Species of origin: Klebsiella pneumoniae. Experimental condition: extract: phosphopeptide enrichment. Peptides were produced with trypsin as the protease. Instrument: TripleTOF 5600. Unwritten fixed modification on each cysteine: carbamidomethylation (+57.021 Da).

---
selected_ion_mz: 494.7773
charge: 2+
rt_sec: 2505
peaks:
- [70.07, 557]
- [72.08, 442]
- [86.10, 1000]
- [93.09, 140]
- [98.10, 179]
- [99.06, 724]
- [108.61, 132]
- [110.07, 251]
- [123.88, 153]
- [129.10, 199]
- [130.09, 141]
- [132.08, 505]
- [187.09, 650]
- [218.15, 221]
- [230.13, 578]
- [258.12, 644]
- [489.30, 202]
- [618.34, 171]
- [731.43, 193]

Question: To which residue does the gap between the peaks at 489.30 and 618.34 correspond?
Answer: Measured gap 129.04 versus residue mass 129.04: a match to glutamate (E).

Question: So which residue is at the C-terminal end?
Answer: K = lysine.

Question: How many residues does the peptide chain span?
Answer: 9 residues.

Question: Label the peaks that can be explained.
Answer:
218.15: y2+
489.30: y5+
618.34: y6+
731.43: y7+
258.12: b2+
129.10: y1-H2O+
130.09: y1-NH3+
230.13: a2+
72.08: immonium V
86.10: immonium L/I

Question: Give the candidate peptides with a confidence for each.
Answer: AWLETAVAK
Assignment confidence: secure

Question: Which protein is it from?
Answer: UTP--glucose-1-phosphate uridylyltransferase (KPZU09_05290, A0A919HLM2), residues 92 to 100; it is shared, with other genes numbering 2.

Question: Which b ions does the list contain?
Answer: b2.

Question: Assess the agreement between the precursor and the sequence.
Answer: The calculated value is m/z 494.7767, and the resulting error is +1.1 ppm.

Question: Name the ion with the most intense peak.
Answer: The annotation at m/z 86.10 is immonium L/I, which stands for the immonium ion of leucine or isoleucine.